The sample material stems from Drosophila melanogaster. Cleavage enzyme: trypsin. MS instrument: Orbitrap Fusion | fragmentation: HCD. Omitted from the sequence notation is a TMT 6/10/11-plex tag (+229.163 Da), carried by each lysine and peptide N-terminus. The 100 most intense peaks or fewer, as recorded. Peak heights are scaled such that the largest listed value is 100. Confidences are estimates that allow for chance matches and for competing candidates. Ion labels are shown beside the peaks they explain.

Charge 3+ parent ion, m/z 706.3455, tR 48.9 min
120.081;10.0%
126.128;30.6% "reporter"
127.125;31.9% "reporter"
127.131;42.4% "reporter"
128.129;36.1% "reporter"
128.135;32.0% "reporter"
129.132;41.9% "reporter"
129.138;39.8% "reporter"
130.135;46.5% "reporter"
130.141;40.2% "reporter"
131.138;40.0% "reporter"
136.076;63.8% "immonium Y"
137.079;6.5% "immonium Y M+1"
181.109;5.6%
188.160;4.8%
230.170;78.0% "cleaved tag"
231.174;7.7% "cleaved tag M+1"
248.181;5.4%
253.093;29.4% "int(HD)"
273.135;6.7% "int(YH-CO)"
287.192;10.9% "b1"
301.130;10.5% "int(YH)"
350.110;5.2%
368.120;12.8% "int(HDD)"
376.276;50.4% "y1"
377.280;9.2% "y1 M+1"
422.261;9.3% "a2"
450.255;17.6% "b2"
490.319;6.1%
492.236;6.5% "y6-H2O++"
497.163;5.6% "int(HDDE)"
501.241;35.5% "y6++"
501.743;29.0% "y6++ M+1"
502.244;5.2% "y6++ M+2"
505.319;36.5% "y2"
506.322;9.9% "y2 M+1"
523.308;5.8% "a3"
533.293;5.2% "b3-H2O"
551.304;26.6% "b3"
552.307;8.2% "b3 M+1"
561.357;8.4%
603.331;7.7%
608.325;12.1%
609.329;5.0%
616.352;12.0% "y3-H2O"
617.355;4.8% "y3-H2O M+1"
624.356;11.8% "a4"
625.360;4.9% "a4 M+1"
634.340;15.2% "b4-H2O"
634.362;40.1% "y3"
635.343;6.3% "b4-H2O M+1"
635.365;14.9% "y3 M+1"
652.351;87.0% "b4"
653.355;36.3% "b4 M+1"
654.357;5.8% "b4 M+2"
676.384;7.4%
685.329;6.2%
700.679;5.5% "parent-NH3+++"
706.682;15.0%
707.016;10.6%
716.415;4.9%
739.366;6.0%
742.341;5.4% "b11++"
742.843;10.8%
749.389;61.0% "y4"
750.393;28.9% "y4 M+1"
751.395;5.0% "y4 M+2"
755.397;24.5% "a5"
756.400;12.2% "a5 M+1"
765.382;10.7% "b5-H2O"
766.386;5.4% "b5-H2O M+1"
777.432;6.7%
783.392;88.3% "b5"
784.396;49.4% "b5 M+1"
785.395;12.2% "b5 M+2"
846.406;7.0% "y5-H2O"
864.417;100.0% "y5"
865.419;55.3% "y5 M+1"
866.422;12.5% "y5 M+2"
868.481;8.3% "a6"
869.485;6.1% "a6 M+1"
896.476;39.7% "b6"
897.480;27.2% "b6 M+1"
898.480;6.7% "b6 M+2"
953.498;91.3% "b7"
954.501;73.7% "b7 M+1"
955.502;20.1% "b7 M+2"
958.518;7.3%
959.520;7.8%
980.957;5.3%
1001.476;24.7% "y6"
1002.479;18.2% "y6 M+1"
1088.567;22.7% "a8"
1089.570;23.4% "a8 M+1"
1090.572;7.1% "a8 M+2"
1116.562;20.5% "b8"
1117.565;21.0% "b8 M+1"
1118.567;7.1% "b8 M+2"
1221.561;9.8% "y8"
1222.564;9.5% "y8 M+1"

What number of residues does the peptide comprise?
A total of 14 residues.

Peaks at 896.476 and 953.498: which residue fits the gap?
The two peaks differ by 57.022; this matches glycine (G), residue mass 57.021.

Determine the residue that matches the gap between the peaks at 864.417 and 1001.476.
Here the gap is 137.059, a match for histidine (H) with its residue mass of 137.059.

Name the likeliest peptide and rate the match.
{"GYTTMLGYHDDEEK": "99%"}

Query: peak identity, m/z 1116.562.
mz=1116.562; ion=b8; description=the first 8 residues (GYTTMLGY), charge 1+

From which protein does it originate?
Medium-chain acyl-CoA ligase ACSF2, mitochondrial (Acsf2, Q9VMR6), residues 434 to 447.

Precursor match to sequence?
Referenced to the computed m/z of 706.3469, the error is -2.0 ppm.